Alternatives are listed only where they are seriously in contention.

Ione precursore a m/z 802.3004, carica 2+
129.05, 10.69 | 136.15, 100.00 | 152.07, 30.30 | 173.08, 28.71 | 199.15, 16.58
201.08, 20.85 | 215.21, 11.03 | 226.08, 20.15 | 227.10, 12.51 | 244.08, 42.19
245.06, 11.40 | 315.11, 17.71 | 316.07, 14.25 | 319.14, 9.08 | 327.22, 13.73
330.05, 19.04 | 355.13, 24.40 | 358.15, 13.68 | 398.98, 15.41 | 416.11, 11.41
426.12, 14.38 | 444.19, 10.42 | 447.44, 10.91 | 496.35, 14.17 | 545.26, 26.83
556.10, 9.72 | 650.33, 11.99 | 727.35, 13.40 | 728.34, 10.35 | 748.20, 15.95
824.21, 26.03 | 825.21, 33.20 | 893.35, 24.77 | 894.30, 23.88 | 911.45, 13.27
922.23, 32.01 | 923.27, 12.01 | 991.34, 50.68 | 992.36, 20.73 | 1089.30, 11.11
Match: AEDGAAPS(ph)PSSET(ph)PK
Estimated confidence: 60%
Could also be: AEDGAAPS(ph)PSS(ph)ETPK 20%; AEDGAAPS(ph)PS(ph)SETPK 20%
Source protein: Myristoylated alanine-rich C-kinase substrate (Marcks, P26645)
Position in protein: 131-145
Organism: Mus musculus
Fragment ions for the leading candidate: 129.05 y1-H2O, 173.08 a2, 201.08 b2, 226.08 y2-H2O, 244.08 y2, 316.07 b3, 327.22 y3-H3PO4, 355.13 b4-H2O, 416.11 a5, 426.12 b5-H2O, 444.19 b5, 545.26 y9^2, 727.35 y7-H3PO4, 825.21 y7, 991.34 y9-H3PO4, 1089.30 y9

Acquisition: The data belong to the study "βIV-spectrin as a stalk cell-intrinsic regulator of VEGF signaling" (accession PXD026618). Sample species: Mus musculus. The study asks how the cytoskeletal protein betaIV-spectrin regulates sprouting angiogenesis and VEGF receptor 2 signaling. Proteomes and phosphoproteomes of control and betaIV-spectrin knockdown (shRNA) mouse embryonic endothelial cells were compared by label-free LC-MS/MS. Conditions of this sample: material: endothelial cells; extract: phosphopeptide enrichment, TiO2. Tandem mass spectra were obtained on Orbitrap Fusion Lumos. Low-resolution MS/MS; allow 0.5 m/z on fragment masses.